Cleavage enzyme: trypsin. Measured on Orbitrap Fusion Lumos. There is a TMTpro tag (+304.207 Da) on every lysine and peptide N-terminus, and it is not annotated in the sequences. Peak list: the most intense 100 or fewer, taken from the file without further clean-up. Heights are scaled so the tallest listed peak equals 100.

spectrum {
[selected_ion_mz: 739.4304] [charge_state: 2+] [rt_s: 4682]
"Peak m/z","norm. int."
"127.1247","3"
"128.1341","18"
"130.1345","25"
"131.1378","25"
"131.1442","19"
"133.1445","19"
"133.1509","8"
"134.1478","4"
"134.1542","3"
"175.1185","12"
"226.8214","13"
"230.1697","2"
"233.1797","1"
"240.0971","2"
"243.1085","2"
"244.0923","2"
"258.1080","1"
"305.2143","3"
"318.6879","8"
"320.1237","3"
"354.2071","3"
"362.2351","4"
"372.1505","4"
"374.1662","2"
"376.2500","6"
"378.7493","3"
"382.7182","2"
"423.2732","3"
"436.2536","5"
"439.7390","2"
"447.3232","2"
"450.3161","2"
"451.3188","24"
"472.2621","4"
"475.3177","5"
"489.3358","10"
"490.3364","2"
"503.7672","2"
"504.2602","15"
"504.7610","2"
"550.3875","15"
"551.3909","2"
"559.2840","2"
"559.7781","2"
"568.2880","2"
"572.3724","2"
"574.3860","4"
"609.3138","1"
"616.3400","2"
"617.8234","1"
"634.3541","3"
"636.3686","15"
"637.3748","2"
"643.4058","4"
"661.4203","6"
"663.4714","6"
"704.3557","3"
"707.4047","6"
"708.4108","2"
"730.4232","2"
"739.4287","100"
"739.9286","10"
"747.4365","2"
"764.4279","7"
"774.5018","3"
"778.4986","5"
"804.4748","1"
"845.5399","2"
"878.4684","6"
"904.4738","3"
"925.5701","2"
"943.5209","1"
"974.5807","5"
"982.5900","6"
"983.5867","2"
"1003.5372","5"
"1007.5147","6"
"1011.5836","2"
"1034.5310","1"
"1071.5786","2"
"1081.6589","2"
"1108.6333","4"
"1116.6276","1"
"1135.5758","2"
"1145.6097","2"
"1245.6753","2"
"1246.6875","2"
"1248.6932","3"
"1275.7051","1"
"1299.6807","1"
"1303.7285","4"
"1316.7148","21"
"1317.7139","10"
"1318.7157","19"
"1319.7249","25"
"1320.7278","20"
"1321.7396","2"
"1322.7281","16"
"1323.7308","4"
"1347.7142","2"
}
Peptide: GIVSIAELTDR, near certain
Modifications: only the fixed ones; Calculated monoisotopic mass: 1476.8472 Da; Precursor error: -0.7 ppm; Matched intensity: 45%; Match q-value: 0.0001; Order taken from the database: L8-D10
What each peak is: [(127.1247, "tag reporter"), (128.1341, "tag reporter"), (130.1345, "tag reporter"), (131.1378, "tag reporter"), (131.1442, "tag reporter"), (133.1445, "tag reporter"), (133.1509, "tag reporter"), (134.1478, "tag reporter"), (134.1542, "tag reporter"), (175.1185, "y1"), (305.2143, "tag ion"), (362.2351, "b1"), (374.1662, "y3-NH3"), (447.3232, "a2"), (475.3177, "b2"), (574.3860, "b3"), (643.4058, "b4-H2O"), (661.4203, "b4"), (704.3557, "y6"), (730.4232, "parent-H2O^2"), (739.4287, "parent^2"), (739.9286, "parent^2+i"), (774.5018, "b5"), (845.5399, "b6"), (904.4738, "y8"), (974.5807, "b7"), (1003.5372, "y9"), (1116.6276, "y10"), (1303.7285, "b10")]
Probable second peptide in the scan: ALM[+15.9949]AGNEQVGFDLVK, 3+, precursor 739.41. Ions: y1 451.3188, b2 489.3358, y2 550.3875, b3 636.3686, y3 663.4714, b4 707.4047, b5 764.4279, y4 778.4986, b6 878.4684, y5 925.5701, y6 982.5900, b7 1007.5147, y7 1081.6589, b8 1135.5758